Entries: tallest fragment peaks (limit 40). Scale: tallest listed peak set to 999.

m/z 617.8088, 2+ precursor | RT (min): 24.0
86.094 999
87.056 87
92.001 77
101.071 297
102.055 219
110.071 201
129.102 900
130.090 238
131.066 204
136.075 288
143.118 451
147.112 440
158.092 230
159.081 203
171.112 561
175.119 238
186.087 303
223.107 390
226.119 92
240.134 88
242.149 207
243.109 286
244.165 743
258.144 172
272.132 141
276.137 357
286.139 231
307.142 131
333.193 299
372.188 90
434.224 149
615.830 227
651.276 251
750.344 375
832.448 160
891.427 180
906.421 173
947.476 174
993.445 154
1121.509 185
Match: IGASGVVSQEC[Carbamidomethyl]K
Estimated confidence: 99%
Mods: carbamidomethylation on C11 | Chemical formula: C50H87N15O19S | Precursor mass error: +0.6 ppm | Matched intensity: 43% | Bonds covered: 6 of 11 | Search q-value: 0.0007 | Observed mass: 1233.603 Da
Fragment ions: 86.094: imm(L/I), 101.071: imm(Q), 102.055: imm(E), 129.102: y1-H2O+, 143.118: a2+, 147.112: y1+, 171.112: b2+, 242.149: b3+, 307.142: y2+, 651.276: y5+, 750.344: y6+

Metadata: The biological source of the sample is Musa AAB Group. Conditions of this sample: material: fruit pulp; extract: phenol extraction, ammonium acetate precipitation, tryptic digest. The peptides come from proteins digested with trypsin. Tandem mass spectra were obtained on Q Exactive.